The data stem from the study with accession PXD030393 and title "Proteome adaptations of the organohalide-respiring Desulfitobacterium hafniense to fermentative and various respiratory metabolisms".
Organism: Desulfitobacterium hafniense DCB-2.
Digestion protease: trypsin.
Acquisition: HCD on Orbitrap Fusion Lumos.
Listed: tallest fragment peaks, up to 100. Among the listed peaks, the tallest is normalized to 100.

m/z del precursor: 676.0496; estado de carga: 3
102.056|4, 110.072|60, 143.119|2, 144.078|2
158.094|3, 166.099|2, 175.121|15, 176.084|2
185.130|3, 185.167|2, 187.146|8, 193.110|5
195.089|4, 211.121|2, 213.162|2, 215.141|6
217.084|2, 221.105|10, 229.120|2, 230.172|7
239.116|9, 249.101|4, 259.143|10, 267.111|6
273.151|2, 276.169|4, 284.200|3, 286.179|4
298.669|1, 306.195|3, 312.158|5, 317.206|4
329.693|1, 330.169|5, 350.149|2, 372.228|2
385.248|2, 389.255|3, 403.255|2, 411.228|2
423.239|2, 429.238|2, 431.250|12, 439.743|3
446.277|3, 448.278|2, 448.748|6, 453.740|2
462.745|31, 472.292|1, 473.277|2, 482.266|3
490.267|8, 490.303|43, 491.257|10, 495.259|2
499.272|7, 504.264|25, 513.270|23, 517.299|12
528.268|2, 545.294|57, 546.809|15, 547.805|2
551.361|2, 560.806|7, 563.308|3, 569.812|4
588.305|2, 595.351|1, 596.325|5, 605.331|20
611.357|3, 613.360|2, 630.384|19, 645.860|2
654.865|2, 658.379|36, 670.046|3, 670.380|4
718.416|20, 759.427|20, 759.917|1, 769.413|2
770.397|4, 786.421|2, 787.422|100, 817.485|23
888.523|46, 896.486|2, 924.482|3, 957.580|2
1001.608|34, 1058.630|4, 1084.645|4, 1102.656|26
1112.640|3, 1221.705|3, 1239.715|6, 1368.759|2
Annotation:
* 175.121 = y1+
* 276.169 = y2+
* 389.255 = y3+
* 490.303 = y4+
* 605.331 = y5+
* 718.416 = y6+
* 817.485 = y7+
* 888.523 = y8+
* 1001.608 = y9+
* 1102.656 = y10+
* 1239.715 = y11+
* 1368.759 = y12+
* 317.206 = b1+
* 431.250 = b2+
* 545.294 = b3+
* 658.379 = b4+
* 787.422 = b5+
* 924.482 = b6+
* 462.745 = b6++
* 513.270 = b7++
* 569.812 = b8++
* 654.865 = b10++
* 158.094 = y1-NH3+
* 259.143 = y2-NH3+
* 372.228 = y3-NH3+
* 472.292 = y4-H2O+
* 473.277 = y4-NH3+
* 588.305 = y5-NH3+
* 1084.645 = y10-H2O+
* 1221.705 = y11-H2O+
* 611.357 = y11-H2O++
* 528.268 = b3-NH3+
* 769.413 = b5-H2O+
* 770.397 = b5-NH3+
* 453.740 = b6-H2O++
* 504.264 = b7-H2O++
* 560.806 = b8-H2O++
* 596.325 = b9-H2O++
* 645.860 = b10-H2O++
* 759.917 = b12-H2O++
* 403.255 = a2+
* 517.299 = a3+
* 630.384 = a4+
* 759.427 = a5+
* 896.486 = a6+
* 670.046 = precursor-H2O+++
* 670.380 = precursor-NH3+++
* 185.130 = internal LA
* 185.167 = internal VI-CO
* 187.146 = internal TL-CO
* 211.121 = internal HT-CO
* 213.162 = internal VI
* 215.141 = internal TL
* 217.084 = internal DT
* 221.105 = internal HT-H2O
* 229.120 = internal ID
* 239.116 = internal HT
* 249.101 = internal EH-H2O
* 267.111 = internal EH
* 284.200 = internal LAV
* 286.179 = internal TLA
* 312.158 = internal IDT-H2O
* 330.169 = internal IDT
* 385.248 = internal TLAV
* 423.239 = internal HTLA
* 429.238 = internal VIDT
* 102.056 = immonium E
* 110.072 = immonium H
* 230.172 = intact tag
Possible sequences:
1) [+229.1629]-SNNLEHTLAVIDTITR (very high)
Modified residues: a TMT 6/10/11-plex tag on the N-terminus | Formula: C84[13C]4H149N24[15N]O29 | Calculated monoisotopic mass: 2025.1058 Da | From protein: Beta-lactamase domain protein (Dhaf_2788, B8FX93) | Residues whose order the peaks leave open: none